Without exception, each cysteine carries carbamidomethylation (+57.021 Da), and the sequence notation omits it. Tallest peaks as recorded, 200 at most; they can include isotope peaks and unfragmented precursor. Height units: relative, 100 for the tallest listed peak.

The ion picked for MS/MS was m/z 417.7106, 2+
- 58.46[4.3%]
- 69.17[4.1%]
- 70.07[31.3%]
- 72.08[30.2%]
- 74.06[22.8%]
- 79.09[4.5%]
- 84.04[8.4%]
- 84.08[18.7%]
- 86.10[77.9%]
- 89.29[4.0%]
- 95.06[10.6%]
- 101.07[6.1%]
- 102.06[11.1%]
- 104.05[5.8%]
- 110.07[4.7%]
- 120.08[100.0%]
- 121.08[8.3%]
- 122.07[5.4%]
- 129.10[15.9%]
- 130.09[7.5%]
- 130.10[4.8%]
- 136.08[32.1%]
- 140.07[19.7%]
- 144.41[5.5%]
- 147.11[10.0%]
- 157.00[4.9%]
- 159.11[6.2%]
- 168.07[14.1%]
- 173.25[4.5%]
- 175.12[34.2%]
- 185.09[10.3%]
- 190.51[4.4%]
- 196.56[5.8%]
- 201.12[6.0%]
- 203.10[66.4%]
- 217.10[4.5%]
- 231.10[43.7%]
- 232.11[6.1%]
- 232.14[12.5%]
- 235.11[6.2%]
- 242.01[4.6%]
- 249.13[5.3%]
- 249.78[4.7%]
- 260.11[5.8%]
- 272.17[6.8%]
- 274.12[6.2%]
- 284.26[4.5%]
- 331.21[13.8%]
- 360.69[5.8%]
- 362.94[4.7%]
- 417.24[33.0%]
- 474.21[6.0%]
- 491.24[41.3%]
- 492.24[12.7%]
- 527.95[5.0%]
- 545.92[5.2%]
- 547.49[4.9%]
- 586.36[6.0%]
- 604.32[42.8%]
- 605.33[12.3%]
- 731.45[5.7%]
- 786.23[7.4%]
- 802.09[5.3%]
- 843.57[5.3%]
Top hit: TEICVGR
Confidence in the match: 98%
Chemical formula: C33H59N11O12S; Calculated monoisotopic mass: 833.4065 Da; Explained intensity: 48%; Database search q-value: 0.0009; Protein: Long-chain specific acyl-CoA dehydrogenase, mitochondrial (ACADL, A0A671WYB1); Species: Sparus aurata; Order taken from the database: T1-E2
Peaks accounted for:
imm. V	72.08
a1	74.06
imm. E-18	84.04
imm. L/I	86.10
imm. E	102.06
y1	175.12
a2	203.10
b2	231.10
int CV-28	232.11
y2	232.14
int CV	260.11
int IC	274.12
y3	331.21
y4-17	474.21
y4	491.24
y4 iso1	492.24
y5	604.32
y5 iso1	605.33

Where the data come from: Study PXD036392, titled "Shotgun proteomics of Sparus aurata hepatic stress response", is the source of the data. Source organism: Sparus aurata. The sample: material: liver; trial: net handling; time: 45 days. Digestion of the proteins employed trypsin. The mass spectrometer used for acquisition was Q Exactive.